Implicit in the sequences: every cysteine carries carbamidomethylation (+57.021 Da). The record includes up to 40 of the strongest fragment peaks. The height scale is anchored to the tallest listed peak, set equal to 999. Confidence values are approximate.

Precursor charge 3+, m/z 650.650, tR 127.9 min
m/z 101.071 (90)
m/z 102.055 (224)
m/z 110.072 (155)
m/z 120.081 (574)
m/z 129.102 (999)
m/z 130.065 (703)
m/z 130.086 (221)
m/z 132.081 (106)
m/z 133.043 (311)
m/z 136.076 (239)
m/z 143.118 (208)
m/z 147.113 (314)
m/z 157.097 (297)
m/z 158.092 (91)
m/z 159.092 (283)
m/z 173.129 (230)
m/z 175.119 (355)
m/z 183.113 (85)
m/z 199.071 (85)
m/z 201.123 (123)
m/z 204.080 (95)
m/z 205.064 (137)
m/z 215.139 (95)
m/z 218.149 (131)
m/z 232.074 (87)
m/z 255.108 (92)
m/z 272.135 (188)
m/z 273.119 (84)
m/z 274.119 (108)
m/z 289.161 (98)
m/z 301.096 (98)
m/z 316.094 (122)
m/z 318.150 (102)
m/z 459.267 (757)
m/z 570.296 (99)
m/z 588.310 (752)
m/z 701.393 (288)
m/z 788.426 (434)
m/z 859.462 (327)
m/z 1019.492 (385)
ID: GVESQGM(ox)LLCASIEGINR
Reliability: 0.99
Bonds covered: 9 of 17; Protein: Tyrosine--tRNA ligase, cytoplasmic (YARS1, P54577); Protein's organism: Homo sapiens; Stretches of unproven order: G1-V2, E3-L9, G15-I16
Assigned peaks:
mz,ion
175.119,y1 +R
289.161,y2 +N
459.267,y4 +GI
588.310,y5 +E
701.393,y6 +I
788.426,y7 +S
859.462,y8 +A
1019.492,y9 +C
157.097,b2 +GV
158.092,y1-NH3
272.135,y2-NH3
570.296,y5-H2O
129.102,a2
173.129,int SI-CO
183.113,int SI-H2O
201.123,int SI
204.080,int CA-CO
205.064,int GM(ox)
232.074,int CA
255.108,int SQG-H2O
273.119,int SQG
274.119,int LC
318.150,int GM(ox)L
101.071,imm Q
102.055,imm E
133.043,imm C(cam)

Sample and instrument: Source species: Homo sapiens. Sample conditions: strain: HUVEC (primary human umbilical vein endothelial cells); material: endothelial cells; treatment: interleukin 1-beta; extract: cytoplasmic fraction; method: Q Exactive, data-dependent acquisition, label-free. Protein cleavage by trypsin. The method of fragmentation was HCD.